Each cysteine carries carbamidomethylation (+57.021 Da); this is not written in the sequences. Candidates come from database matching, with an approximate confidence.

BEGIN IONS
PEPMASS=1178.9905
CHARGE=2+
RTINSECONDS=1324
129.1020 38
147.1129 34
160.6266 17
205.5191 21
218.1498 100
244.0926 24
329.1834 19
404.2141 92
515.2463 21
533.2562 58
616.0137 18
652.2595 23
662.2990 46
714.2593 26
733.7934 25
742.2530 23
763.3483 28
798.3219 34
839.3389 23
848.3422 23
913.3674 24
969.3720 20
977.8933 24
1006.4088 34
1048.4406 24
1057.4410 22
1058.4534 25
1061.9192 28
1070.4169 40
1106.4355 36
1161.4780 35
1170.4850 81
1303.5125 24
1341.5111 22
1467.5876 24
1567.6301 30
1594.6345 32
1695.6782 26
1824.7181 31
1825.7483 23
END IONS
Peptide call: NESCGGHFREEYQTEEGEAK
Match confidence: 99%
Lower-ranked matches: none
Elemental formula: C96H141N29O39S | Precursor mass error: +0.1 ppm | Species: Prevotella intermedia
Marked peaks: y1-H2O at 129.1020 | y1 at 147.1129 | y2 at 218.1498 | b2 at 244.0926 | y3-H2O at 329.1834 | y4 at 404.2141 | y5-H2O at 515.2463 | y5 at 533.2562 | b11^2+ at 652.2595 | y6 at 662.2990 | a7 at 714.2593 | b12^2+ at 733.7934 | b7 at 742.2530 | y7 at 763.3483 | b14-H2O^2+ at 839.3389 | b14^2+ at 848.3422 | y18-H2O^2+ at 1048.4406 | y18^2+ at 1057.4410 | b18^2+ at 1070.4169 | precursor-NH3^2+ at 1170.4850 | b11 at 1303.5125 | b13 at 1594.6345 | b14 at 1695.6782 | b15 at 1824.7181

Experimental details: Sample species: Prevotella intermedia ATCC 25611 = DSM 20706. The sample: strain: ATCC 25611. For digestion, trypsin was used. Spectra from Orbitrap Fusion Lumos.